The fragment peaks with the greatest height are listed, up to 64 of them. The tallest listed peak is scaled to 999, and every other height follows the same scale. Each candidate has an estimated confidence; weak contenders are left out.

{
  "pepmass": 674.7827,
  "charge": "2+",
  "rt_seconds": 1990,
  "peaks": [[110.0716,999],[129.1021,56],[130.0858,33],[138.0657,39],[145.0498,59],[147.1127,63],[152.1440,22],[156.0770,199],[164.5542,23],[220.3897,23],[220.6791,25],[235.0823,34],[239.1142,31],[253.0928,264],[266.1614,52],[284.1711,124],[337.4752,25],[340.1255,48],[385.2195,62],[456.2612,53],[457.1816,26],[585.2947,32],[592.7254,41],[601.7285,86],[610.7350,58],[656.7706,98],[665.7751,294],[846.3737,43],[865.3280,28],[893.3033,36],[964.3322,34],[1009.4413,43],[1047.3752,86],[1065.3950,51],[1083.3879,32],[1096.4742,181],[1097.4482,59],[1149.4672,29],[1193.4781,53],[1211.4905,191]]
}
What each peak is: y1 +K 147.1127, y2 +H 284.1711, y3 +T 385.2195, y4 +A 456.2612, y5 +E 585.2947, y7 +TC[Carbamidomethyl] 846.3737, y8 +Y 1009.4413, y9 +S 1096.4742, y10 +N[Deamidated] 1211.4905, b2 +HN[Deamidated] 253.0928, b3 +S 340.1255, b7 893.3033, b8 +A 964.3322, b9 +T 1065.3950, b10 2+ +H 601.7285, y1-H2O 129.1021, y1-NH3 130.0858, y2-H2O 266.1614, y10-H2O 1193.4781, b2-H2O 235.0823, b9-H2O 1047.3752, b10-H2O 2+ 592.7254, p-H2O 2+ 665.7751, int(TH) 239.1142, Imm-H 110.0716
Likeliest peptide: HN[Deamidated]SYTC[Carbamidomethyl]EATHK
Match confidence: 0.99
Precursor error: -0.4 ppm | Cleavages seen: 9 of 10 | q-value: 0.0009 | Neutral mass: 1347.551 Da | Order not fixed by the main ion series: T5-C6

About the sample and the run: The biological source of the sample is Nicotiana benthamiana. The sample: material: leaves; extract: immunoprecipitation. Cleavage enzyme: trypsin. The instrument in this experiment was Q Exactive.